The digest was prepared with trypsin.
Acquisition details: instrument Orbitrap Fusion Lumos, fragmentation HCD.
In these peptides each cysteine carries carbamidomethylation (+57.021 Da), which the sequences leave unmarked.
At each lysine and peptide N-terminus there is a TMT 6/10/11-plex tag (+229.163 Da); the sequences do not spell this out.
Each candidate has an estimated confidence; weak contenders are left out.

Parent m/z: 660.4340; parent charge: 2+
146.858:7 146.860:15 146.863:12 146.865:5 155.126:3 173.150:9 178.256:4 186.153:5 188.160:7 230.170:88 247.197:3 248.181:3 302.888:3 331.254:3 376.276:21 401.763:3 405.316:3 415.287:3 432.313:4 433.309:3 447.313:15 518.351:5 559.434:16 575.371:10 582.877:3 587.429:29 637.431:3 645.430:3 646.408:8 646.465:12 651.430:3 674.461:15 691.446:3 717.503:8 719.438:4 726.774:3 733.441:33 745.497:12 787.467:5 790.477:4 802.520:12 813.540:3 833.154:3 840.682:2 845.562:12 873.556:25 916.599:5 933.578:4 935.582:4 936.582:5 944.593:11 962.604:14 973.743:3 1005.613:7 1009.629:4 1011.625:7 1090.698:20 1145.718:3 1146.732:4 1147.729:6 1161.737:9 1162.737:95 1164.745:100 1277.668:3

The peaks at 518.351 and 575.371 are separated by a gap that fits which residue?
The difference is 57.020, which corresponds to glycine (G), residue mass 57.021.

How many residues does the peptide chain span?
It has 7 residues.

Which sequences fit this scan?
KSAGAAK, very strong

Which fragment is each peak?
- 376.276: y1
- 447.313: y2
- 518.351: y3
- 575.371: y4
- 646.408: y5
- 733.441: y6
- 587.429: b1
- 674.461: b2
- 745.497: b3
- 802.520: b4
- 401.763: b4(2+)
- 873.556: b5
- 944.593: b6
- 559.434: a1
- 646.465: a2
- 717.503: a3
- 845.562: a5
- 916.599: a6
- 651.430: precursor-18(2+)
- 230.170: tag ion

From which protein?
Histone H1.4 (H1-4, P10412, Homo sapiens), residues 26 to 32.

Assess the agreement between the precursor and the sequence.
The m/z calculates to 660.4343, so the error is -0.5 ppm.